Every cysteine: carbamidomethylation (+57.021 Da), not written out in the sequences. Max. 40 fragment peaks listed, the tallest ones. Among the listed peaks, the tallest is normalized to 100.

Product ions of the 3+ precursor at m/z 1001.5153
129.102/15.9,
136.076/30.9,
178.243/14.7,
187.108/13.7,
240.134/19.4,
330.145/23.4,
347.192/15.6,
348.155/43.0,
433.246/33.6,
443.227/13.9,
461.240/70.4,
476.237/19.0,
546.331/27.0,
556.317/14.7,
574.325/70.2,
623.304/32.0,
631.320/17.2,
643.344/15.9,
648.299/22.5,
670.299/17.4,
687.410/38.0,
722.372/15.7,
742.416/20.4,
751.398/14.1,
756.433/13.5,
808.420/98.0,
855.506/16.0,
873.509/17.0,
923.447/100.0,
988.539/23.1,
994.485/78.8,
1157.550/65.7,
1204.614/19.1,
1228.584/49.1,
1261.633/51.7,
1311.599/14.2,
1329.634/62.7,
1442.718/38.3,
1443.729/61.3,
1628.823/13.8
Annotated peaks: 347.192 -> y3 | 476.237 -> y4 | 623.304 -> y5 | 751.398 -> y6 | 808.420 -> y7 | 923.447 -> y8 | 994.485 -> y9 | 1157.550 -> y10 | 1228.584 -> y11 | 1329.634 -> y12 | 1442.718 -> y13 | 1628.823 -> y15 | 461.240 -> b4 | 574.325 -> b5 | 687.410 -> b6 | 873.509 -> b8 | 988.539 -> b9 | 1204.614 -> b11 | 1261.633 -> b12 | 129.102 -> y1-H2O | 443.227 -> b4-H2O | 556.317 -> b5-H2O | 756.433 -> b7-H2O | 855.506 -> b8-H2O | 1443.729 -> b14-H2O | 433.246 -> a4 | 546.331 -> a5 | 187.108 -> int(SV) | 330.145 -> int(PSY-H2O) | 348.155 -> int(PSY) | 136.076 -> imm Y
First choice: IPSYLLSVDTDGLSVLTAYADGKFEAEK
Est. probability: 0.90
Competing matches: PISYLLSVDTDGLSVLTAYADGKFEAEK (prob. 0.10)
The peaks leave doubt about the order of one residue pair.
PTMs: none; Elemental formula: C136H212N30O46; Precursor error: +2.3 ppm; Precursor neutral mass: 3001.524 Da; Residues the ladder does not order: I1-Y4, S7-V8, T10-D11, S14-V15, A26-K28

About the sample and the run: Source species: Moorella thermoacetica ATCC 39073. Recorded for this sample: strain: ATCC 39073. The proteins were cleaved with trypsin. Instrument: Orbitrap Fusion Lumos, HCD.